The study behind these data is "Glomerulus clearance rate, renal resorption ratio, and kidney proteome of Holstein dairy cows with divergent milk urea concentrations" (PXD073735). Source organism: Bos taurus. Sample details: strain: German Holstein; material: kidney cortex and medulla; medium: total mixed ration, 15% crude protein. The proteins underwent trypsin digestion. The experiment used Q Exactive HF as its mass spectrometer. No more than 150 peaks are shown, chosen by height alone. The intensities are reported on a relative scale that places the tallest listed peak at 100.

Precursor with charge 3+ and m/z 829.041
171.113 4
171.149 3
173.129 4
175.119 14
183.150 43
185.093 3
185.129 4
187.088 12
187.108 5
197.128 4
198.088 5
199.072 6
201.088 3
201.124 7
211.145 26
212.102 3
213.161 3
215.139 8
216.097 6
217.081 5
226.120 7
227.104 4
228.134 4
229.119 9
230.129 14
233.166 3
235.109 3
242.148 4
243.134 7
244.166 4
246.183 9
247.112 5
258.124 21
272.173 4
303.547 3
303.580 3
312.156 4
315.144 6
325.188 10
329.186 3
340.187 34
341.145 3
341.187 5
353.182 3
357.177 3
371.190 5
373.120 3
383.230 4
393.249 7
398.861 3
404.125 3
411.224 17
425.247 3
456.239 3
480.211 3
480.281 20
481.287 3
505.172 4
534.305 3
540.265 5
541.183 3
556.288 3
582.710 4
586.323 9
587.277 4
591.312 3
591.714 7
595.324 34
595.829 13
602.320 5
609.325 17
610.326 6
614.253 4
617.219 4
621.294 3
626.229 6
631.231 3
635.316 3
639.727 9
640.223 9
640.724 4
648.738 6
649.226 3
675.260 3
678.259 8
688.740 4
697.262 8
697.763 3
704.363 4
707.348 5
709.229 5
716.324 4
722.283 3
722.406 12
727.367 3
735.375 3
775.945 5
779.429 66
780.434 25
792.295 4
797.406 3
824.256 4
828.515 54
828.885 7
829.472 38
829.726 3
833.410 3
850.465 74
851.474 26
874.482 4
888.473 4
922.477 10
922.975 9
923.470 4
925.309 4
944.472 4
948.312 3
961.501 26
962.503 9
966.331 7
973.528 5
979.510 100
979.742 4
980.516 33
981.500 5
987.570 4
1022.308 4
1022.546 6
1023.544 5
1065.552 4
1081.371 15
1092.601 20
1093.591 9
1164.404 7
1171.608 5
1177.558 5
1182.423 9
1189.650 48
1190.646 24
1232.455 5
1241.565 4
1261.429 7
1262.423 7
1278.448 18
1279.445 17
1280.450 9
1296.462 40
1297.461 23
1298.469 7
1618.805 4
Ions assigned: 246.183 (y2), 393.249 (y3), 197.128 (y3 2+), 480.281 (y4), 609.325 (y5), 722.406 (y6), 779.429 (y7), 850.465 (y8), 979.510 (y9), 1092.601 (y10), 1189.650 (y11), 595.324 (y11 2+), 258.124 (b2), 315.144 (b3), 678.259 (b6), 792.295 (b7), 966.331 (b8), 1081.371 (b9), 1182.423 (b10), 1296.462 (b11), 591.312 (y5-H2O), 961.501 (y9-H2O), 586.323 (y11-H2O 2+), 614.253 (b6-CH4SO), 1164.404 (b10-H2O), 1232.455 (b11-CH4SO), 1278.448 (b11-H2O), 230.129 (a2), 171.113 (int. GL), 183.150 (int. PL-CO), 198.088 (int. TN-H2O), 199.072 (int. SE-H2O), 201.088 (int. EA), 211.145 (int. PL), 212.102 (int. NP), 215.139 (int. LE-CO), 216.097 (int. TN), 217.081 (int. SE), 235.109 (int. SF), 242.148 (int. AGL), 243.134 (int. LE), 325.188 (int. NPL), 340.187 (int. PLE), 371.190 (int. LEAG), 404.125 (int. NC(pam)D), 411.224 (int. PLEA), 505.172 (int. NC(pam)DT), 481.287 (y4 13C), 595.829 (y11 2+ 13C), 610.326 (y5 13C), 780.434 (y7 13C), 851.474 (y8 13C), 962.503 (y9-H2O 13C), 980.516 (y9 13C), 1190.646 (y11 13C), 1279.445 (b11-H2O 13C), 1280.450 (b11-H2O 13C2), 1297.461 (b11 13C), 1298.469 (b11 13C2)
Candidate: AWGSEM(ox)NC(pam)DTNPLEAGLESFVK
Confidence: 0.99
Runners-up: none in contention
Theoretical neutral mass: 2484.0937 Da | Cleavages seen: 17 of 21 | Organism: Bos taurus | Measured neutral mass: 2484.101 Da | Residues the ladder does not order: A1-W2, S4-M6, V21-K22